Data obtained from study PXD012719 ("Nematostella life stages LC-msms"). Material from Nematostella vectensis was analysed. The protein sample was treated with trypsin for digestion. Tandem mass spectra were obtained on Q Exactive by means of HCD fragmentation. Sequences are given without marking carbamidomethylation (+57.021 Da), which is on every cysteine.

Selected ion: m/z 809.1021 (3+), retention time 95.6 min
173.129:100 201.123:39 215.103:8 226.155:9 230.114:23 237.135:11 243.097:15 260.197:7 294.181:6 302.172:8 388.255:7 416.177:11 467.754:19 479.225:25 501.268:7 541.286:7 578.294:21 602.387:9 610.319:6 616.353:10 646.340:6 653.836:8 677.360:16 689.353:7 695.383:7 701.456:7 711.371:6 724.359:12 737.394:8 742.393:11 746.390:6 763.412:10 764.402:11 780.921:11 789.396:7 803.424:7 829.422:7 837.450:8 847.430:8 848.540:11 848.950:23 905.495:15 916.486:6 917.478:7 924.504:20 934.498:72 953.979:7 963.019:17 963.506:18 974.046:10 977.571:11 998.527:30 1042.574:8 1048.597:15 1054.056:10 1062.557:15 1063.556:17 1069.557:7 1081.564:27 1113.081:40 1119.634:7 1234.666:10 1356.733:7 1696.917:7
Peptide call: TVTQADLPKDFKFPLNTNTFK (0.90)
Error: +6.4 ppm; Matched intensity: 65%; Cleavages seen: 13 of 20; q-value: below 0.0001; Observed mass: 2424.284 Da
Interpreted peaks:
mz,ion
173.129,a2
934.498,y8
1113.081,y19 2+
201.123,b2
998.527,y17 2+
1081.564,y9
230.114,TQ internal
848.950,y14 2+
467.754,y8 2+
963.019,y16 2+
1063.556,y9-H2O
1062.557,y18 2+
905.495,y15 2+
724.359,y6
742.393,y19 3+
416.177,TQAD internal
763.412,PKDFKF internal
1054.056,y18-NH3 2+
226.155,PK internal
737.394,b13-H2O 2+
302.172,b3
837.450,y7
501.268,b5
1069.557,b10
1356.733,y11
803.424,precursor-NH3 3+
541.286,y9 2+
1696.917,y14
917.478,y8-NH3
746.390,b13 2+
610.319,y5
916.486,y8-H2O
711.371,b7-H2O
294.181,y2